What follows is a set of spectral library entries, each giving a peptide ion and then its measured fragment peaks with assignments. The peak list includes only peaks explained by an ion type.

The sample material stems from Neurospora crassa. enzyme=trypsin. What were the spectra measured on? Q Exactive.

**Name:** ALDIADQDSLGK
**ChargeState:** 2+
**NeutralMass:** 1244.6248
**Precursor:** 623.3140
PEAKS
101.07 (10) Q immonium
129.10 (53) y1-H2O
130.09 (19) y1-NH3
147.11 (27) y1
157.13 (100) a2
185.13 (58) b2
186.12 (9) y2-H2O
187.07 (3) AD internal
201.12 (43) SL internal
204.13 (22) y2
229.12 (21) LD internal
244.09 (13) DQ internal
300.16 (68) b3
317.22 (12) y3
359.12 (7) DQD internal
404.25 (18) y4
430.16 (7) ADQD internal
446.15 (5) DQDS internal
519.28 (10) y5
647.34 (10) y6
762.36 (19) y7
833.40 (36) y8
946.48 (9) y9
1061.51 (15) y10
Estimated confidence: probable, 90%

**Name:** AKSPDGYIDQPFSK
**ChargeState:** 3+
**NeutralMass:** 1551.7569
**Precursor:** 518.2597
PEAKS
101.07 (20) Q immonium
120.08 (49) F immonium
129.10 (92) y1-H2O
130.09 (17) y1-NH3
136.08 (100) Y immonium
147.11 (23) y1
183.11 (9) b2-NH3
185.09 (9) SP internal
200.14 (18) b2
201.12 (14) ID-CO internal
207.11 (7) FS-CO internal
213.09 (13) PD internal
216.13 (17) y2-H2O
217.13 (23) PF-CO internal
229.12 (8) ID internal
234.15 (41) y2
235.11 (7) FS internal
244.09 (22) DQ internal
245.13 (17) PF internal
270.11 (9) PDG internal
332.16 (16) PFS internal
357.14 (10) SPDG internal
381.21 (15) y3
460.26 (7) y4-H2O
478.27 (79) y4
556.27 (7) b6
588.32 (17) y5-H2O
589.30 (31) y5-NH3
701.33 (10) b7-H2O
719.34 (21) b7
721.35 (30) y6
834.43 (7) y7
Estimated confidence: confident, 99%